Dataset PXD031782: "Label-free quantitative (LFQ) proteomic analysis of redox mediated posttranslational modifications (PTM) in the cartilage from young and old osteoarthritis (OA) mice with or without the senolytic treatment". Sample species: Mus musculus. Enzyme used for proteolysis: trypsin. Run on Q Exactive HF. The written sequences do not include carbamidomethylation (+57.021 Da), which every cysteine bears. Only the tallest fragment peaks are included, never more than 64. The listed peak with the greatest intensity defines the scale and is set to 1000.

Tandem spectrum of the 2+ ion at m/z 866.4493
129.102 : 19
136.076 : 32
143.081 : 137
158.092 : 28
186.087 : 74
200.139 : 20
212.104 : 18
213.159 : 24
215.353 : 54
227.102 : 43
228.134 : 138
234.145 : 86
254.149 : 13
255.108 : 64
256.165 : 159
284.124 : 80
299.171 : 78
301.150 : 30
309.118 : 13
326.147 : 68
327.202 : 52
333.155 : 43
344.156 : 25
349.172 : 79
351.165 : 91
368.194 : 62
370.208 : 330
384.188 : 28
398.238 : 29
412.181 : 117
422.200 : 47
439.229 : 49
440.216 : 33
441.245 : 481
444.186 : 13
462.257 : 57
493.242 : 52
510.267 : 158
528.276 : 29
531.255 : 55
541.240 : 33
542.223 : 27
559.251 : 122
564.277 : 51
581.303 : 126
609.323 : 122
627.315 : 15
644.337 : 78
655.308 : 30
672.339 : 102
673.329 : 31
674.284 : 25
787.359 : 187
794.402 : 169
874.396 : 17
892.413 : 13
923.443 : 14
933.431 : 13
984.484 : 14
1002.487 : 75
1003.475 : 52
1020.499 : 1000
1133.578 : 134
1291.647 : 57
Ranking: {"[Carbamyl]-VLNASAIPEGQFIDSK": "probable, 90%"}
Modifications: carbamylation on the N-terminus
Chemical formula: C76H122N20O26
Monoisotopic mass: 1730.8839 Da
Intensity explained: 76%
Cleavages seen: 13 of 15
Measured neutral mass: 1730.884 Da
Residues whose order the peaks leave open: G10-Q11, S15-K16
Annotated peaks:
129.102 y1-H2O
143.081 b1
158.092 internal-NA-CO
186.087 internal-NA
200.139 internal-LN-CO
227.102 internal-PE
228.134 internal-LN
234.145 y2
256.165 b2
284.124 internal-PEG
299.171 internal-LNA
333.155 internal-GQF
344.156 internal-NASA
349.172 y3
370.208 b3
412.181 internal-PEGQ
441.245 b4
462.257 y4
510.267 b5-H2O
528.276 b5
559.251 internal-PEGQF
581.303 b6-H2O
609.323 y5
672.339 internal-PEGQFI
673.329 y13-NH3 2+
794.402 y7
923.443 y8
1002.487 y9-H2O
1003.475 y9-NH3
1020.499 y9
1133.578 y10
1291.647 y12